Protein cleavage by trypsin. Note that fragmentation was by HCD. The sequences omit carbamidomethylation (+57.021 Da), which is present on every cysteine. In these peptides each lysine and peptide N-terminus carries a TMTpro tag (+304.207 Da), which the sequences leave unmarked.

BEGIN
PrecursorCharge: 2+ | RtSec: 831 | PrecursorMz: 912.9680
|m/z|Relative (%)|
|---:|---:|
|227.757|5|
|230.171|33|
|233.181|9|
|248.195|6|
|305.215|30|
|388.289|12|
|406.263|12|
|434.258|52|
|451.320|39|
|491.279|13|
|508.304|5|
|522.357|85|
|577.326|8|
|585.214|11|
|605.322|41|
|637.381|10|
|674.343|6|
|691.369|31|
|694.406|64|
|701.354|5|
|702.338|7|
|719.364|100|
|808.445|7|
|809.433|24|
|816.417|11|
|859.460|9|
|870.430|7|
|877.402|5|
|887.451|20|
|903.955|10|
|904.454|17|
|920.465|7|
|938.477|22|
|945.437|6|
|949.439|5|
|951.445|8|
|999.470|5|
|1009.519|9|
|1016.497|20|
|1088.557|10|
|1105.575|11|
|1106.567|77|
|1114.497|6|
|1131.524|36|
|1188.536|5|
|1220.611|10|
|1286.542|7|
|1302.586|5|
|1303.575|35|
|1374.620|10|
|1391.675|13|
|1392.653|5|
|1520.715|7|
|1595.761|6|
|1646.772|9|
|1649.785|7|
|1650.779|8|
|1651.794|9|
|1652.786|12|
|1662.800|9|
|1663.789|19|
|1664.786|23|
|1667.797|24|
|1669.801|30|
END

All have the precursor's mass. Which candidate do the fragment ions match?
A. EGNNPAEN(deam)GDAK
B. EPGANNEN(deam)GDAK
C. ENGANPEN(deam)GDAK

Chosen: A (EGNNPAEN(deam)GDAK). Matched b and y ions stand at 21 for A, 14 for B and 16 for C.

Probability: 0.99
Explained peaks: 719.364 [b(4)], 522.357 [y(2)], 1106.567 [y(8)], 694.406 [y(4)], 434.258 [b(1)], 605.322 [b(3)], 451.320 [y(1)], 1131.524 [b(8)], 1303.575 [b(10)], 691.369 [a(4)], 305.215 [tag ion], 809.433 [y(5)], 938.477 [y(6)], 887.451 [b(6)], 1016.497 [b(7)], 904.454 [prec-NH3++], 1391.675 [y(11)], 491.279 [b(2)], 406.263 [a(1)], 816.417 [b(5)], 585.214 [internal PAEN(deam)GD], 1374.620 [b(11)], 903.955 [prec-H2O++], 1220.611 [y(9)], 637.381 [y(3)], 1088.557 [y(8)-H2O], 1009.519 [y(7)], 859.460 [a(6)], 577.326 [a(3)], 870.430 [b(6)-NH3], 1286.542 [b(10)-NH3], 920.465 [y(6)-H2O], 702.338 [b(4)-NH3], 1114.497 [b(8)-NH3], 701.354 [b(4)-H2O], 999.470 [b(7)-NH3], 1188.536 [b(9)]